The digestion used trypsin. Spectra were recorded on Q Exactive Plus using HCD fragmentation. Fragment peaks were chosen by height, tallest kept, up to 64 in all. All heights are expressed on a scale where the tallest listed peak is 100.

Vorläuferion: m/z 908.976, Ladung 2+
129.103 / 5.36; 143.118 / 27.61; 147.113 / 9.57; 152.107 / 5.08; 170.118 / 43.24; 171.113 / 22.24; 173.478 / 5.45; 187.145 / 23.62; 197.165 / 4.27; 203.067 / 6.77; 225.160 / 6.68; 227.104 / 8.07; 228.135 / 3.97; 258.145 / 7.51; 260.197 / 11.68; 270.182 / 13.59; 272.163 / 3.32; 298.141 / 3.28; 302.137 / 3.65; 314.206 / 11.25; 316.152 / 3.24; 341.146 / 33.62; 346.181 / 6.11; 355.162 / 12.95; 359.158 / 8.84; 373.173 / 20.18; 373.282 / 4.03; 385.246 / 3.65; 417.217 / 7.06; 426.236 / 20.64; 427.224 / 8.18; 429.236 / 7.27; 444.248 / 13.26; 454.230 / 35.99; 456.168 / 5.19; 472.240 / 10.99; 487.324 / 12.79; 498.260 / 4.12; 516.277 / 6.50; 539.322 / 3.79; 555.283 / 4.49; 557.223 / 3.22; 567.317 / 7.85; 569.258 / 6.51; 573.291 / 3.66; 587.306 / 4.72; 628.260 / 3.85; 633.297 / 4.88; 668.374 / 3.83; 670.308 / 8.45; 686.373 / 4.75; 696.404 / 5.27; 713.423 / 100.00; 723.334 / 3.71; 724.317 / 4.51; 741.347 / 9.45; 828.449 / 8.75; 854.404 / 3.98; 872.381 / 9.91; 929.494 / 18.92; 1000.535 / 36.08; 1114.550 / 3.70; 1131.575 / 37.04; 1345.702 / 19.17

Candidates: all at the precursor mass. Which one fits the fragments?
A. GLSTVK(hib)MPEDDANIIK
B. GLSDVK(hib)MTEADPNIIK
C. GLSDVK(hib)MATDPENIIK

C
b and y ions matched in the spectrum: 6 for A, 12 for B and 15 for C.

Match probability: 0.90
Annotation: {"y1-H2O": 129.103, "a2": 143.118, "y1": 147.113, "b2": 171.113, "internal SD": 203.067, "internal PE": 227.104, "internal NI": 228.135, "b3": 258.145, "y2": 260.197, "internal LSD-H2O": 298.141, "internal SDV": 302.137, "internal VK(hib)": 314.206, "internal LSD": 316.152, "internal PEN": 341.146, "internal K(hib)M": 346.181, "b4-H2O": 355.162, "b4": 373.173, "y3": 373.282, "internal K(hib)MA": 417.217, "internal DVK(hib)": 429.236, "a5": 444.248, "b5-H2O": 454.230, "b5": 472.240, "y4": 487.324, "internal PENII": 567.317, "b6": 686.373, "y6": 713.423, "y7": 828.449, "y8": 929.494, "y9": 1000.535, "y10-NH3": 1114.550, "y10": 1131.575, "y11": 1345.702}